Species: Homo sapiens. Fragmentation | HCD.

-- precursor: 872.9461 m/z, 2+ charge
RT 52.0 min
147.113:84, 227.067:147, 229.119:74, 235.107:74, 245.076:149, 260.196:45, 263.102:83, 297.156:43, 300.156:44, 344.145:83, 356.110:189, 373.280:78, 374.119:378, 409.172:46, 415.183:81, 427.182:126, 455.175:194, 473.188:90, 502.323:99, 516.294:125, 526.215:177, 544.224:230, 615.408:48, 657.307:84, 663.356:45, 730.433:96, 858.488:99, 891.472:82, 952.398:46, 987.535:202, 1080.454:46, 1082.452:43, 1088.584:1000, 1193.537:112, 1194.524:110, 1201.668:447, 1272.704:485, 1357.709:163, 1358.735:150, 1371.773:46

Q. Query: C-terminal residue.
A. Lysine, symbol K.

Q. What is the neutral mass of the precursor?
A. Mass (neutral) 1743.878 Da, computed as (m/z − 1.00728) × 2.

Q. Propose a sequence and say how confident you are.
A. EDEVAITEQDLELIK, secure

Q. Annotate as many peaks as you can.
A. y1 147.113; b2-H2O 227.067; int EV 229.119; b2 245.076; y2 260.196; int EVA 300.156; int DEV 344.145; b3-H2O 356.110; y3 373.280; b3 374.119; int DEVA 415.183; b4-H2O 455.175; b4 473.188; y4 502.323; b5-H2O 526.215; b5 544.224; y5 615.408; b6 657.307; y6 730.433; y7 858.488; y8 987.535; y9 1088.584; y10 1201.668; y11 1272.704; y12 1371.773

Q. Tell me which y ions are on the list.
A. y1, y2, y3, y4, y5, y6, y7, y8, y9, y10, y11 and y12.

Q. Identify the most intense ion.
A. You are looking at y9 at m/z 1088.584, which corresponds to the last 9 residues (TEQDLELIK), charge 1+.

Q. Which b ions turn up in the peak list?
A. b2, b3, b4, b5 and b6.